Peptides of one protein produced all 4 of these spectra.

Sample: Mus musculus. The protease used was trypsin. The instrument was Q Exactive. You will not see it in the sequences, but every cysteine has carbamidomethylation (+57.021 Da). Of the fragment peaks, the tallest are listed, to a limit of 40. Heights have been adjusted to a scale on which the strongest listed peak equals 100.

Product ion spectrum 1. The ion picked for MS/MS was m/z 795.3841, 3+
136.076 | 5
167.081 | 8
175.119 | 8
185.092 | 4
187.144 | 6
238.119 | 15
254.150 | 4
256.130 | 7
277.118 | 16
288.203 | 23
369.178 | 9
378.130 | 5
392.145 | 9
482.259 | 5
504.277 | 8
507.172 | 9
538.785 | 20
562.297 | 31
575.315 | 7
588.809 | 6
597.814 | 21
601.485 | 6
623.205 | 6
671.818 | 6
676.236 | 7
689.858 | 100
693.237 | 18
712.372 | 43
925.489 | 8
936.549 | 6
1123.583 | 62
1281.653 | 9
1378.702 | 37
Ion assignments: 167.081 -> int(PS-H2O); 175.119 -> y1; 185.092 -> int(PS); 238.119 -> int(PSA-H2O); 256.130 -> int(PSA); 277.118 -> int(FE); 288.203 -> y2; 378.130 -> b3; 392.145 -> int(DFE); 504.277 -> y4; 507.172 -> b4; 562.297 -> y10²⁺; 575.315 -> y5; 588.809 -> y11-H2O²⁺; 597.814 -> y11²⁺; 689.858 -> y13²⁺; 693.237 -> b6; 712.372 -> y6; 925.489 -> y8; 1123.583 -> y10; 1281.653 -> y12; 1378.702 -> y13
Likeliest peptide: N[Deamidated]DFEDAVTIPSAPTNVHASEIR 95%

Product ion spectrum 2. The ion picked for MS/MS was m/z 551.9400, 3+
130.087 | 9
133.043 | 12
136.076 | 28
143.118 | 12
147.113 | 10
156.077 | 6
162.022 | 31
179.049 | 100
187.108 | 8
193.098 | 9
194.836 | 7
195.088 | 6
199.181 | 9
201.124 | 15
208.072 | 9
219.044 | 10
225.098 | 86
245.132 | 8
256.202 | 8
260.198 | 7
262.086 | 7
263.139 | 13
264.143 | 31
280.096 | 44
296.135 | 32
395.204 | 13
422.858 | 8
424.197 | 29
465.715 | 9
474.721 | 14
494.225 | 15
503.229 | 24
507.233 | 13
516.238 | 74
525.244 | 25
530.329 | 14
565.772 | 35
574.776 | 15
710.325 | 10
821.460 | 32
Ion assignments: 133.043 -> Imm-C(cam); 179.049 -> y1; 201.124 -> int(TV); 225.098 -> b2; 262.086 -> y2-H2O; 280.096 -> y2; 296.135 -> b3; 395.204 -> b4; 424.197 -> b7²⁺; 465.715 -> b8-H2O²⁺; 474.721 -> b8²⁺; 516.238 -> b9-H2O²⁺; 525.244 -> b9²⁺; 565.772 -> b10-H2O²⁺; 574.776 -> b10²⁺; 710.325 -> b6
Likeliest peptide: SHAVWEHTTVLLTC 99%

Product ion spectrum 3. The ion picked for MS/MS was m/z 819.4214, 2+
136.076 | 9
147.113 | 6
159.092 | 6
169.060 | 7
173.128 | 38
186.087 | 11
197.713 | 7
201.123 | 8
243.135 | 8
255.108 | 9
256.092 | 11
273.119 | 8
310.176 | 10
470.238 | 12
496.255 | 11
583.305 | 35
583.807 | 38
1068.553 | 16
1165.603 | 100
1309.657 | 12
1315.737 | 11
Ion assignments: 136.076 -> Imm-Y; 147.113 -> y1; 159.092 -> Imm-W; 173.128 -> a2; 186.087 -> int(QG); 201.123 -> b2; 255.108 -> int(QGS-H2O); 273.119 -> int(QGS); 310.176 -> y2; 470.238 -> int(PPFQ); 496.255 -> y3; 583.305 -> y9²⁺; 583.807 -> y9²⁺+i; 1068.553 -> y8; 1165.603 -> y9; 1309.657 -> y11
Likeliest peptide: TVQGSPPFQVTWYK 99%

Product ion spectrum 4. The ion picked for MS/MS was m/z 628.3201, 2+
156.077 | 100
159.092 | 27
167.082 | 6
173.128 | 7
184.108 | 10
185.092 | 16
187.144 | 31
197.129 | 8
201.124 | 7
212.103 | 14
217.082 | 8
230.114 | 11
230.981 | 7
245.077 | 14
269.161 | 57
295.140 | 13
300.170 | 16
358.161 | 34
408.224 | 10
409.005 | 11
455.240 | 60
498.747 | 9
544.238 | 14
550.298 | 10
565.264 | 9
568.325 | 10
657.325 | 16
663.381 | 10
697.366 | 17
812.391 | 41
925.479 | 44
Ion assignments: 156.077 -> y1; 159.092 -> Imm-W; 212.103 -> b3-H2O; 217.082 -> int(DE-CO); 230.114 -> b3; 245.077 -> int(DE); 269.161 -> y2; 300.170 -> int(IW); 358.161 -> int(LDE); 455.240 -> y3; 544.238 -> int(DEIW); 568.325 -> y4; 697.366 -> y5; 812.391 -> y6; 925.479 -> y7
Likeliest peptide: AGTTLDEIWLH 99%

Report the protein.
Myomesin-3 (Myom3, A2ABU4).

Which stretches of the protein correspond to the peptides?
SHAVWEHTTVLLTC (162-175), TVQGSPPFQVTWYK (176-189), NDFEDAVTIPSAPTNVHASEIR (493-514), AGTTLDEIWLH (1271-1281).

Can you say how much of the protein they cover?
That is 61 of 1439 residues, so 4%.